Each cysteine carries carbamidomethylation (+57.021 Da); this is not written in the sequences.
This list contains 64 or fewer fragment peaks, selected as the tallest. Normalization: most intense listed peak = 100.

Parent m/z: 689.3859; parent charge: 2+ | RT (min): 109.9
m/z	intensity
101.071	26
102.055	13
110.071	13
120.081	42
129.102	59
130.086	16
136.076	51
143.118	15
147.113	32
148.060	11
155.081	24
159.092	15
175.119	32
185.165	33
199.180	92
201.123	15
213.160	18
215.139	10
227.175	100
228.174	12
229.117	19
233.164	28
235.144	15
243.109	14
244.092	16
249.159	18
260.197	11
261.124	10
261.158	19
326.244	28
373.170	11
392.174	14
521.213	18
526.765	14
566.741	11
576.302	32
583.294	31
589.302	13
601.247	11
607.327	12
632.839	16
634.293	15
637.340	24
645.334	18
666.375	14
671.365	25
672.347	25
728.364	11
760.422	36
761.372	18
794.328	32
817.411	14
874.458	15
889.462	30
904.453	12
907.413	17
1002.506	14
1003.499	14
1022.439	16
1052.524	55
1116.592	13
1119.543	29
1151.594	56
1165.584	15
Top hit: IIVYEGAEDKLK, firm
Chemical formula: C63H104N14O20
Intensity explained: 44%
Backbone bonds with an ion: 7 of 11
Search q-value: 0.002
Observed mass: 1376.757 Da
Peak identities: 102.055 imm E, 129.102 y1-18, 130.086 y1-17, 136.076 imm Y, 147.113 y1, 199.180 a2, 227.175 b2, 260.197 y2, 326.244 b3, 373.170 internal EDK, 526.765 y9^2, 576.302 y10^2, 607.327 b11-18^2, 632.839 y11^2, 760.422 y7, 889.462 y8, 1052.524 y9, 1151.594 y10

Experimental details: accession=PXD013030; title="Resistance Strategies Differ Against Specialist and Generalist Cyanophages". Sample conditions: organism: Synechococcus; treatment: cyanophage infection. Proteolysis was carried out with trypsin. The spectra come from Q Exactive, and fragmentation was by HCD.